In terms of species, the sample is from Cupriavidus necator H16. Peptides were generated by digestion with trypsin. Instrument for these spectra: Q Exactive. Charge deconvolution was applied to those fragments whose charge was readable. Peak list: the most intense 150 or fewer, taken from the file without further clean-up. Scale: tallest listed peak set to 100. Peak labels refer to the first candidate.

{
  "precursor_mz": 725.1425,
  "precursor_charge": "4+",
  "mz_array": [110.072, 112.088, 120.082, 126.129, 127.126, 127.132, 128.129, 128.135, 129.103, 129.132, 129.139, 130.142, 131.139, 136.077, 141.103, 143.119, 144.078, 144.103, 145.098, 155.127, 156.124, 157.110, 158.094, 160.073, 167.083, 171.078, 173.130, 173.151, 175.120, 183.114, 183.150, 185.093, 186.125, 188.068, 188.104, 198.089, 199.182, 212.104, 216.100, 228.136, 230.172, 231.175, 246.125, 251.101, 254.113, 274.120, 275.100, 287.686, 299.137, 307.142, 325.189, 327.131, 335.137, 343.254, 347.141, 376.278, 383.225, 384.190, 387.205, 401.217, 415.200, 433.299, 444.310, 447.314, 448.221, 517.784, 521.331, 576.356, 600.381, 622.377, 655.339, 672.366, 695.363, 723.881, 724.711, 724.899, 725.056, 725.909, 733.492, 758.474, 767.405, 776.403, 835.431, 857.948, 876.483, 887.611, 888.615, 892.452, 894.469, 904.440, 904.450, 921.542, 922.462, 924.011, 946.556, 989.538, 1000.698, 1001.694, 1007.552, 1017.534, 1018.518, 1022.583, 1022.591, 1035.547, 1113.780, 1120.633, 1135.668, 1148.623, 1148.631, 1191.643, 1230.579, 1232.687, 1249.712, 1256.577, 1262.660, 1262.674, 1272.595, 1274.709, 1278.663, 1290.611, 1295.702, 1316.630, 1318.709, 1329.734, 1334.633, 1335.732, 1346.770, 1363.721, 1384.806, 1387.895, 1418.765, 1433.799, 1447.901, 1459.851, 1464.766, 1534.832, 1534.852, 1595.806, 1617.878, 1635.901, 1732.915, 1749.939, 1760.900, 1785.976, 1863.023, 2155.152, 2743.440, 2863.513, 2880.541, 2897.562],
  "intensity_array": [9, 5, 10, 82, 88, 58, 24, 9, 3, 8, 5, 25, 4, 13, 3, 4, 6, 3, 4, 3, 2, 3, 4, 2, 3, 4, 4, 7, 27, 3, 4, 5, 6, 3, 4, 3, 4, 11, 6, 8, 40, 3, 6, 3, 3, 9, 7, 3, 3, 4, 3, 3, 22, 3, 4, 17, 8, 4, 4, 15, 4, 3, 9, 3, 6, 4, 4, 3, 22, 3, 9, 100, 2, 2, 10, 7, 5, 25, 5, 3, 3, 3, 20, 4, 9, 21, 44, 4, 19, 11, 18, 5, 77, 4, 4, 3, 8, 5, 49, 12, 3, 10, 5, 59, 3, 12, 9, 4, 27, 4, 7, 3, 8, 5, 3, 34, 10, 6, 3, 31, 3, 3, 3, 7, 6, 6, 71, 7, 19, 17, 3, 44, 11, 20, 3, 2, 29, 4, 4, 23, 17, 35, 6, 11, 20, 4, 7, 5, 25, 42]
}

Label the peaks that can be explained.
* 175.120 = y1 +R
* 401.217 = y3 +PE
* 758.474 = y4 +K(tmt)
* 921.542 = y5 +Y
* 1022.583 = y6 +T
* 1135.668 = y7 +L
* 1249.712 = y8 +N
* 1346.770 = y9 +P
* 1433.799 = y10 +S
* 1534.852 = y11 +T
* 1635.901 = y12 +T
* 1749.939 = y13 +N
* 1863.023 = y14 +L
* 672.366 = b4
* 835.431 = b5 +Y
* 922.462 = b6 +S
* 1035.547 = b7 +I
* 1148.623 = b8 +L
* 1262.674 = b9 +N
* 1363.721 = b10 +T
* 1464.766 = b11 +T
* 776.403 = b12^2 +S
* 157.110 = y1-H2O
* 158.094 = y1-NH3
* 384.190 = y3-NH3
* 1232.687 = y8-NH3
* 1329.734 = y9-NH3
* 1617.878 = y12-H2O
* 1732.915 = y13-NH3
* 655.339 = b4-NH3
* 904.450 = b6-H2O
* 1017.534 = b7-H2O
* 1018.518 = b7-NH3
* 767.405 = b12-H2O^2
* 894.469 = a6
* 1007.552 = a7
* 1120.633 = a8
* 1335.732 = a10
* 2897.562 = p
* 167.083 = int SP-H2O
* 185.093 = int SP
* 188.104 = int NT-CO
* 198.089 = int NT-H2O
* 212.104 = int PN
* 216.100 = int NT
* 228.136 = int LN
* 251.101 = int YS
* 299.137 = int SPN
* 325.189 = int PNL
* 521.331 = int YK(tmt)
* 622.377 = int TYK(tmt)
* 946.556 = int PNLTYK(tmt)
* 112.088 = imm(R-NH3)
* 136.077 = imm(Y)
* 230.172 = intact tag
* 126.129 = reporter ion
* 127.126 = reporter ion
* 127.132 = reporter ion
* 128.129 = reporter ion
* 128.135 = reporter ion
* 129.132 = reporter ion
* 129.139 = reporter ion
* 130.142 = reporter ion
* 131.139 = reporter ion
* 231.175 = intact tag iso1

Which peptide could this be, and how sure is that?
(tmt)-RGNDYSILNTTSPNLTYK(tmt)PER
ID confidence: almost certain